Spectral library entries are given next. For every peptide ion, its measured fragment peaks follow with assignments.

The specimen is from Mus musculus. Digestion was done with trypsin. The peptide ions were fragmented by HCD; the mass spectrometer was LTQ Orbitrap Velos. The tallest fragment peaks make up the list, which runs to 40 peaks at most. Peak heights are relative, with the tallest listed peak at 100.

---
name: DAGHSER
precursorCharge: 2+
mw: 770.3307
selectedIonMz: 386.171
moz: [110.072, 175.119, 391.193, 86.097, 264.630, 72.081, 159.076, 192.998, 143.118, 293.140, 361.207, 84.045, 70.066, 195.087, 126.055, 255.624, 187.072, 585.275, 328.657, 192.014, 275.622, 167.093, 171.077, 112.087, 528.249, 129.102, 284.136, 158.092, 304.160, 101.071, 87.080, 181.060, 194.624, 368.190, 141.066, 198.088, 170.092, 171.114, 178.060, 88.040]
int: [100, 91, 82, 81, 72, 56, 55, 55, 39, 37, 28, 27, 27, 26, 23, 21, 20, 20, 19, 18, 18, 17, 16, 15, 15, 14, 14, 14, 13, 12, 12, 12, 11, 11, 11, 11, 10, 10, 10, 10]
annotation: ["imm(H)", "y(1)", "y(3)", null, "y(4)^2+", null, "a(2)", null, null, "y(5)^2+", null, "imm(E-18)", null, "GH internal", null, "y(4)-18^2+", "b(2)", "y(5)", "y(6)^2+", null, null, "GH-28 internal", null, "imm(R-17)", "y(4)", null, "y(5)-18^2+", "y(1)-17", "y(2)", null, null, null, null, null, null, null, null, null, null, "a(1)"]
Match confidence: very high